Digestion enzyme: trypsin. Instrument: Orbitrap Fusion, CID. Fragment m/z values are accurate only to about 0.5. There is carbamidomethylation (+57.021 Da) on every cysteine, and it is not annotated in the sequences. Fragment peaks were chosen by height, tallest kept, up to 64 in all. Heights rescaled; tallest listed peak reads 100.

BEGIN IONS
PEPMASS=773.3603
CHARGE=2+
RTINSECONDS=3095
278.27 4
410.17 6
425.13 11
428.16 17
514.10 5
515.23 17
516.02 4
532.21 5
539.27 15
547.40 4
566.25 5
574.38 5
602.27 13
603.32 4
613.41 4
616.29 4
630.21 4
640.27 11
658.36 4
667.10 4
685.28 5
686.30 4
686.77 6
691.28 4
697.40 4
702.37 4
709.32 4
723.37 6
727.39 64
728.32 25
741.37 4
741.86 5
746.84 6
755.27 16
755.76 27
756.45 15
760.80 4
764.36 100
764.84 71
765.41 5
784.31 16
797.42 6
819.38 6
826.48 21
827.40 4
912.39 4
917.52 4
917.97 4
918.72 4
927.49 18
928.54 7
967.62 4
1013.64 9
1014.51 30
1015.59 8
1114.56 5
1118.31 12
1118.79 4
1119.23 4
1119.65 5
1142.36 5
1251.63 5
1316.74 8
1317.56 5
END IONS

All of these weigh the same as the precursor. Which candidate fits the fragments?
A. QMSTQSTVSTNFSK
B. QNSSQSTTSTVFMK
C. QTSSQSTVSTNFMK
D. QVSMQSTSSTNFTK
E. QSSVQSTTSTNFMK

Option C.

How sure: 0.99
Ions assigned:
y2: 278.27
y3: 425.13
y4: 539.27
y5: 640.27
y6: 727.39
y7: 826.48
y8: 927.49
y9: 1014.51
y12: 1316.74
b5: 532.21
b8: 819.38
b5-NH3: 515.23
b6-NH3: 602.27
b7-H2O: 702.37
b12-NH3: 1251.63
prec-H2O^2: 764.36
b6-NH3 M+1: 603.32
y6 M+1: 728.32
y7 M+1: 827.40
y8 M+1: 928.54
y9 M+1: 1015.59
y12 M+1: 1317.56